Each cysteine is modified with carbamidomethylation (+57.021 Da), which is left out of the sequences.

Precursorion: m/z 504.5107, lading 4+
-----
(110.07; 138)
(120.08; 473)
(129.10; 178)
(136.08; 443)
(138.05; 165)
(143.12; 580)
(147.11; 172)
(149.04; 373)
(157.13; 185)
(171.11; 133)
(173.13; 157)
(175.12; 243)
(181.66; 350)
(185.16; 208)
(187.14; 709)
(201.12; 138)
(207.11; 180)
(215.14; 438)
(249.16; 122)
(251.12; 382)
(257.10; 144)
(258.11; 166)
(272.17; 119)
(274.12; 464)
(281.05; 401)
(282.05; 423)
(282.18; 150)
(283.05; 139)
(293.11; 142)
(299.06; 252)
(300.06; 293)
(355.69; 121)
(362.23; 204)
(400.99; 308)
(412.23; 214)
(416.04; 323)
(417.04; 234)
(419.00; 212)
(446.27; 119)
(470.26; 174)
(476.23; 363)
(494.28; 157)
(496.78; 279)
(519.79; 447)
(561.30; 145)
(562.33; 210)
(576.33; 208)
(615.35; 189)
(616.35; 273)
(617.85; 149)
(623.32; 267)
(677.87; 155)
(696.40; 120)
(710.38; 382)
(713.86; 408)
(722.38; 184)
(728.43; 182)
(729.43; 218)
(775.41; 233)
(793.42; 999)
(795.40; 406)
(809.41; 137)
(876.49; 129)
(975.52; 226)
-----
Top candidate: RDEATRPLVICDLGM[+15.9949]PR (probable, 90%)
Modifications: oxidation on M15; Elemental formula: C83H143N27O27S2; Calculated monoisotopic mass: 2014.0088 Da; Mass error: +2.4 ppm; Cleavages seen: 7 of 16; Taxon: Mycobacterium tuberculosis; Precursor neutral mass: 2014.014 Da
Labelled peaks: 175.12: y1; 272.17: y2; 476.23: y4; 470.26: b8²⁺; 519.79: b9²⁺; 576.33: b10²⁺; 713.86: b12²⁺; 412.23: y4-CH4SO

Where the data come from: The sample originates from Mycobacterium tuberculosis H37Rv. The protease used was trypsin. The mass spectrometer used for acquisition was Orbitrap Eclipse.